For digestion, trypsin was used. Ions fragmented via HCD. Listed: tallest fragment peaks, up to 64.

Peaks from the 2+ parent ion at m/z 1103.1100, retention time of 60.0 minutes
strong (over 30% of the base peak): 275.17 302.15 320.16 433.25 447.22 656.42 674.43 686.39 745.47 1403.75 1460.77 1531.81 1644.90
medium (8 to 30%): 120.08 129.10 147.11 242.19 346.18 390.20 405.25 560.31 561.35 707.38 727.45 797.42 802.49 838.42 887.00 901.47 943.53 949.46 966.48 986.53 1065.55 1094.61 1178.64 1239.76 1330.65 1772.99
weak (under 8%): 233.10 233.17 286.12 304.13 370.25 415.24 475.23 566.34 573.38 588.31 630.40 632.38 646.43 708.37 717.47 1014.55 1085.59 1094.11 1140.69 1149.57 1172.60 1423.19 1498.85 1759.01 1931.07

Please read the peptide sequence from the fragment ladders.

At charge 2+, a precursor m/z of 1103.1100 gives a neutral mass of 2204.205 Da.

y series, C-terminal end first, starting from the mass of water plus a proton (19.018):
y1 147.11: +128.09 = K
y 275.17: +128.06 = a mass that would fit Q, or A + G
y 390.20: +115.03 = D
y 447.22: +57.02 = G
y 560.31: +113.09 = L/I
y 707.38: +147.07 = F
y 838.42: +131.04 = M
y 966.48: +128.06 = Q
y 1065.55: +99.07 = V
y 1178.64: +113.09 = L/I
y 1403.75: +225.11 = a mass that would fit P + Q
y 1460.77: +57.02 = G
y 1531.81: +71.04 = A
y 1644.90: +113.09 = L/I
y 1772.99: +128.09 = K
The gap from the last y ion to the whole peptide (MH+) is 432.22, which corresponds to an unread stretch

The b series is read from the N-terminus and starts from a proton (1.007):
b 320.16: +319.15 = a mass that would fit R + Y
b 433.25: +113.09 = L/I
b 561.35: +128.10 = K
b 674.43: +113.08 = L/I
b 745.47: +71.04 = A
b 802.49: +57.02 = G
b 1140.69: +338.20 = an unread stretch
b 1239.76: +99.07 = V
b 1498.85: +259.09 = a mass that would fit C(+57.02) + V, or M + Q
b 1759.01: +260.16 = a mass that would fit F + L/I
b 1931.07: +172.06 = a mass that would fit D + G
MH+ minus water minus the last b ion: 256.13 = a gap consistent with Q + Q

Reading, N- to C-terminus: [319.15 Da]LKLAG[225.11 Da]LVQMFLGD[128.06 Da]K (unresolved stretches are given as masses). I and L are not distinguished.

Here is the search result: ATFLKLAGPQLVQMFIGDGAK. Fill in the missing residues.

- ATF: calculated 319.153, observed 319.15
- PQ: calculated 225.111, observed 225.11
- GA: calculated 128.059, observed 128.06
Peptide mass: 2204.203 Da (calculated).

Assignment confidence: high
Ions assigned:
y14 1460.77
b3-H2O 302.15
b6 674.43
y15 1531.81
b7 745.47
y13 1403.75
b3 320.16
y16 1644.90
y5 447.22
b4 433.25
b6-H2O 656.42
y3 275.17
y1-H2O 129.10
b8 802.49
F immonium 120.08
a4 405.25
y9 966.48
y7 707.38
y6 560.31
int LK 242.19
y8 838.42
y17++ 887.00
y10 1065.55
b5 561.35
y18++ 943.53
precursor-NH3++ 1094.61
y1 147.11
y17 1772.99
b12 1239.76
y9-NH3 949.46
b7-H2O 727.45
y4 390.20
y11 1178.64
a6 646.43
precursor-H2O++ 1094.11
b18 1931.07
int KLAG 370.25
b16 1759.01
a7 717.47
int PQLVQ 566.34
b14 1498.85
b4-H2O 415.24
b11 1140.69